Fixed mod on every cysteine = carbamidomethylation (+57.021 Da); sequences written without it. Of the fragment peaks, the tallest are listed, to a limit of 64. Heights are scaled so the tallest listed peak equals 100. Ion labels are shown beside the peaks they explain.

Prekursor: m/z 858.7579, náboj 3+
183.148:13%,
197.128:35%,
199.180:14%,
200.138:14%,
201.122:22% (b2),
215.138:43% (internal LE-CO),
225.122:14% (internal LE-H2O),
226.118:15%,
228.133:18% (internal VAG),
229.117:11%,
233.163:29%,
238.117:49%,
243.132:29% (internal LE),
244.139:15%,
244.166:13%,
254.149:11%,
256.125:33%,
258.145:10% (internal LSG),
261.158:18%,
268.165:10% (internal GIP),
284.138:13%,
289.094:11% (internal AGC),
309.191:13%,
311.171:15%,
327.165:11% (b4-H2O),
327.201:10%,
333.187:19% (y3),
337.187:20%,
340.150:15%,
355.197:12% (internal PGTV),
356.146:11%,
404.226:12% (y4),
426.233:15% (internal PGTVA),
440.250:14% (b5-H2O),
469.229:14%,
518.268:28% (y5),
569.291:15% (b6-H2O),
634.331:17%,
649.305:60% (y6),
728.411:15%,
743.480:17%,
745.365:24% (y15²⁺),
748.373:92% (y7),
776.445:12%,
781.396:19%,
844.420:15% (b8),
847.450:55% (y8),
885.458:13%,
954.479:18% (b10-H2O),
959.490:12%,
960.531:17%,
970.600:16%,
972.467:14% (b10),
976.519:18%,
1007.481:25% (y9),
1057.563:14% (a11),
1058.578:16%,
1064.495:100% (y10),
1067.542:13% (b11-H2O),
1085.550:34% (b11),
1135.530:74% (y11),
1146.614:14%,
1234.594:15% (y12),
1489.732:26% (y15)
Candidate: SLSGLEWAAGIPGTVAGCVVMNAGTR (confident, 98%)
PTMs: only the fixed ones; Molecular formula: C110H180N32O35S2; Calculated monoisotopic mass: 2573.2730 Da; Precursor mass error: -8.2 ppm; Bonds covered: 14 of 25; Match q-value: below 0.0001; Protein match: UDP-N-acetylenolpyruvoylglucosamine reductase (murB, A0A0K2G802); Residues: 131-156; Species: Nitrospira moscoviensis; Observed mass: 2573.252 Da

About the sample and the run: The biological material was derived from Nitrospira moscoviensis. Sample details: run type: fraction series; strain: M-1; genome: NZ_CP011801.1; material: cells; medium: NOB mineral salts medium with nitrite; setting: membrane bioreactor, steady state; extract: soluble protein fraction, high pH reversed-phase fractionated; fraction: high pH fraction 8. The digestion used trypsin. Instrument | Q Exactive.